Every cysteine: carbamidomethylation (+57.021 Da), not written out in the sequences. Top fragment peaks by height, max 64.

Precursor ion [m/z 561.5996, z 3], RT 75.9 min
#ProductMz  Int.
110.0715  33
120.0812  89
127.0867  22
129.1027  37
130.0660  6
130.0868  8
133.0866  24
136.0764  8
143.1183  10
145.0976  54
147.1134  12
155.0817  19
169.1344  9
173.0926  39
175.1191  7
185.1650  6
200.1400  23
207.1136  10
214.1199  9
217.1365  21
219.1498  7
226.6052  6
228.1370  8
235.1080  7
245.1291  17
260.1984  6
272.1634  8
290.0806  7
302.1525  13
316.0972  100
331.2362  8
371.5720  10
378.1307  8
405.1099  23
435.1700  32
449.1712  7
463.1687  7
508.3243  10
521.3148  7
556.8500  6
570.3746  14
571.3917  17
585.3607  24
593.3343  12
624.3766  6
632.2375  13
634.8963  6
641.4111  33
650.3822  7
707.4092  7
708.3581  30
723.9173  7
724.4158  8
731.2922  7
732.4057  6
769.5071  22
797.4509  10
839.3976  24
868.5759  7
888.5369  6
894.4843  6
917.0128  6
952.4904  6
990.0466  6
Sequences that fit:
#1 NICEDVLMDFDALK, 99%
Modified residues: only the fixed ones
Formula: C72H115N17O25S2
Monoisotopic mass: 1681.7691 Da
Mass error: +4.6 ppm
Taxon: Arabidopsis thaliana
Measured neutral mass: 1681.777 Da
Order taken from the database: N1-I2, C3-D5, F10-D11
Peaks accounted for: 120.0812 imm(F) | 129.1027 y1-H2O | 130.0868 y1-NH3 | 147.1134 y1 | 200.1400 a2 | 228.1370 b2 | 260.1984 y2 | 331.2362 y3 | 378.1307 internal DFD | 405.1099 internal CED | 449.1712 internal DFDA | 593.3343 y5 | 632.2375 b5 | 708.3581 y6 | 839.3976 y7 | 952.4904 y8

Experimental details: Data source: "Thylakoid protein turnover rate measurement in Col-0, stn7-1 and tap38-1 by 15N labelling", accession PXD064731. Species sampled: Arabidopsis thaliana. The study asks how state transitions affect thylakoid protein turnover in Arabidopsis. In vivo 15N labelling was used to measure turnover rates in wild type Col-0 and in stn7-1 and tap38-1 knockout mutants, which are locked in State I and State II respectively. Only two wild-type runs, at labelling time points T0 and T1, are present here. The sample: strain: Col-0; genotype: wild type; treatment: 15N metabolic labelling. The digesting enzyme was trypsin. Acquired on Orbitrap Exploris 240 with HCD.